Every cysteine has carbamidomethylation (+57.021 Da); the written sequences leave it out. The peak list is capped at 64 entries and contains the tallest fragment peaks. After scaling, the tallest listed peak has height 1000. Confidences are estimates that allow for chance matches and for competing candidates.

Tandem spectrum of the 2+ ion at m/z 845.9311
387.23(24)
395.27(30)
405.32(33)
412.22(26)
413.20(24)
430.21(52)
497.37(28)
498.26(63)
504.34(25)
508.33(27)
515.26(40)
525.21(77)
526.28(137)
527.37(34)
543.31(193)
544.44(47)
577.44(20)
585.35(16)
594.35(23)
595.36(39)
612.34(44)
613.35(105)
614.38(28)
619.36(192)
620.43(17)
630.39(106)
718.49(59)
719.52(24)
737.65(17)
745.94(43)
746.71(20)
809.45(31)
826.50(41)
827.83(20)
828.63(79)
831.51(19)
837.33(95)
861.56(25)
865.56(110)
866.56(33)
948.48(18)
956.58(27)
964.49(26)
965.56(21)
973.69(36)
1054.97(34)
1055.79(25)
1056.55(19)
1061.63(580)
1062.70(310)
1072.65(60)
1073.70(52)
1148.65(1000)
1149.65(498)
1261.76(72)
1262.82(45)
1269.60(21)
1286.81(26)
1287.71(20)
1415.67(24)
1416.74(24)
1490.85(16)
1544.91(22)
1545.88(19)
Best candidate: SLDNISPVFVDVEEK
Match confidence: 99%
Not ruled out: none
Mods: none | Monoisotopic mass: 1689.8461 Da | Precursor error: +0.9 ppm | Matched intensity: 87% | Backbone bonds with an ion: 12 of 14 | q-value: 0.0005 | From protein: Uncharacterized protein YwhD (ywhD, P70996) | Residues: 31-45 | Protein's organism: Bacillus subtilis | Termini: one end was not made by the enzyme | Stretches of unproven order: S1-L2, D3-N4
What each peak is: 1148.65 (y10), 1061.63 (y9), 1149.65 (y10 13C), 1062.70 (y9 13C), 543.31 (b5), 619.36 (y5), 526.28 (b5-NH3), 865.56 (y7), 630.39 (b6), 613.35 (b6-NH3), 837.33 (precursor-H2O++), 1261.76 (y11), 1072.65 (b10), 718.49 (y6), 430.21 (b4), 1073.70 (b10 13C), 544.44 (b5 13C), 1262.82 (y11 13C), 612.34 (b6-H2O), 745.94 (y13++), 826.50 (b8), 515.26 (a5), 973.69 (b9), 527.37 (b5-NH3 13C), 405.32 (y3), 866.56 (y7 13C), 809.45 (b8-NH3), 614.38 (b6-NH3 13C), 956.58 (b9-NH3), 1286.81 (b12), 412.22 (b4-H2O), 964.49 (y8), 504.34 (y4), 387.23 (y3-H2O), 1415.67 (b13), 719.52 (y6 13C), 1416.74 (b13 13C), 1544.91 (b14), 1287.71 (b12 13C), 1545.88 (b14 13C), 620.43 (y5 13C), 1490.85 (y13)

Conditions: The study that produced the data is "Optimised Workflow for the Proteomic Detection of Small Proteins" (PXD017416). The sample comes from Bacillus subtilis subsp. subtilis str. 168. Sample conditions: strain: 168 trp+; material: cells; extract: trypsin digest; method: LTQ Orbitrap Elite, CID. The proteins were cleaved with trypsin. Fragmentation type: CID. Fragment m/z values are accurate only to about 0.5.